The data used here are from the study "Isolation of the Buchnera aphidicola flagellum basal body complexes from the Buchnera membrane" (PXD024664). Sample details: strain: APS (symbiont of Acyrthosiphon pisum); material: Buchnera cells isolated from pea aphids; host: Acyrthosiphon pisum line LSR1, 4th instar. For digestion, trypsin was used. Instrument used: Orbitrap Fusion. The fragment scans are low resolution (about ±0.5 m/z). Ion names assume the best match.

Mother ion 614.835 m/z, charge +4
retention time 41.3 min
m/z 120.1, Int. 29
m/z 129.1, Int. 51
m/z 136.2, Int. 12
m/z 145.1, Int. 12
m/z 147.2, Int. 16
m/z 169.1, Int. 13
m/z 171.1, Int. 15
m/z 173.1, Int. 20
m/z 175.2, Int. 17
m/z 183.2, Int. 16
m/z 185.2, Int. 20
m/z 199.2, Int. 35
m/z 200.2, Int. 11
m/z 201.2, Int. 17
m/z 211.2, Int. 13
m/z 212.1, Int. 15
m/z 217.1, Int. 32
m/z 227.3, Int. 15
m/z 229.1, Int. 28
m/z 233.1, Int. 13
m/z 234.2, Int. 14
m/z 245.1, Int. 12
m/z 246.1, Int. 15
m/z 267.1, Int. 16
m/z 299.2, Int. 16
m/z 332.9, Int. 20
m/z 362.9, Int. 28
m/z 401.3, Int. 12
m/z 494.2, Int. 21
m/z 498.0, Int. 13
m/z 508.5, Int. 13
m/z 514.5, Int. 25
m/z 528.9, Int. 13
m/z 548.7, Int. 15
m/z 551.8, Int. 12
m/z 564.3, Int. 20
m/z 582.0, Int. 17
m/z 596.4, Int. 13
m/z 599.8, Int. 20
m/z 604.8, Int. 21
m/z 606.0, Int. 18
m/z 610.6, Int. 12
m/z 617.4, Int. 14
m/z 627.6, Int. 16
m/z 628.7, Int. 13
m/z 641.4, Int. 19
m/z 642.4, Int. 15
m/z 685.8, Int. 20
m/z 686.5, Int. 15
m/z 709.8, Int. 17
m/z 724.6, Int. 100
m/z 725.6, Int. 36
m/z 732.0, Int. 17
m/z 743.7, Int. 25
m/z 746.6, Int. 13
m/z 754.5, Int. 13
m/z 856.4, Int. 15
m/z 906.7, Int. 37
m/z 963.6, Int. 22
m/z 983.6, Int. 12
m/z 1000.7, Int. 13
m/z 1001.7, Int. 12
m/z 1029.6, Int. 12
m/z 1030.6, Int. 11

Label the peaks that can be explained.
- 175.2: y1
- 514.5: y4
- 627.6: y5
- 724.6: y6
- 983.6: y8
- 732.0: y12^2+
- 856.4: y14^2+
- 906.7: y15^2+
- 743.7: y19^3+
- 229.1: b2
- 746.6: b7
- 211.2: b2-H2O
- 212.1: b2-NH3
- 401.3: y3 or b4
- 686.5: y17^3+ or b18^3+
- 120.1: imm(F)
- 725.6: y6 isotope

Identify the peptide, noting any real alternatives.
NNTAMLTTFHEVNMKPIILLR, high

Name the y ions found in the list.
y1, y4, y5, y6, y8, y12, y14, y15 and y19.

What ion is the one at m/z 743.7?
m/z 743.7: y19^3+, the last 19 residues (TAMLTTFHEVNMKPIILLR), charge 3+.

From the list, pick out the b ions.
b2 and b7.